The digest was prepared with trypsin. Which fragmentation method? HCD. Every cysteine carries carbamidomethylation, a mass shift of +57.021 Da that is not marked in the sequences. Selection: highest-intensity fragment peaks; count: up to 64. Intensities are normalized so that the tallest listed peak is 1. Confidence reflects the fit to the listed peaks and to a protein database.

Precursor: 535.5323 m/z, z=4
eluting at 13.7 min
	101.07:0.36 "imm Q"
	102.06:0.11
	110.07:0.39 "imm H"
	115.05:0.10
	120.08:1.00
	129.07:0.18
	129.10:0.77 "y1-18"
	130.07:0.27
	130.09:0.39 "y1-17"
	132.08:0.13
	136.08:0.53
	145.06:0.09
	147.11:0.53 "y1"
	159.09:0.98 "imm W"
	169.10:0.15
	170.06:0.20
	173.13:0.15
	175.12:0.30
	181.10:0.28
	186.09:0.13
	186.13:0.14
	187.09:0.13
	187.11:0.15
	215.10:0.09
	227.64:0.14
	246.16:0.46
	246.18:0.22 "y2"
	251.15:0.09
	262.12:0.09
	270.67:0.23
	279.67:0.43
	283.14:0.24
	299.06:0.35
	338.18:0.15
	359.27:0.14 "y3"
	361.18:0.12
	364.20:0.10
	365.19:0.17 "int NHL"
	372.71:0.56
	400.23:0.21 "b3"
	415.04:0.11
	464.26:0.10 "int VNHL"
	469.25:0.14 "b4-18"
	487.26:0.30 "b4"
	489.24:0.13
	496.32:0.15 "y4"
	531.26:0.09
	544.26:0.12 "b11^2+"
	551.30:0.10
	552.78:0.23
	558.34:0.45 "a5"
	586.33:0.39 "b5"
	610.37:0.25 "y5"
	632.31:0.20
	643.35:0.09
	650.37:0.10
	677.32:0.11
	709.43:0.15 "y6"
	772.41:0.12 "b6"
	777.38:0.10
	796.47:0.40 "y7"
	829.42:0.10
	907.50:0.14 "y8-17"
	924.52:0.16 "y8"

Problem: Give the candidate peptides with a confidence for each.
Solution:
  RKDSVWGSGGGQQSVNHLVK - secure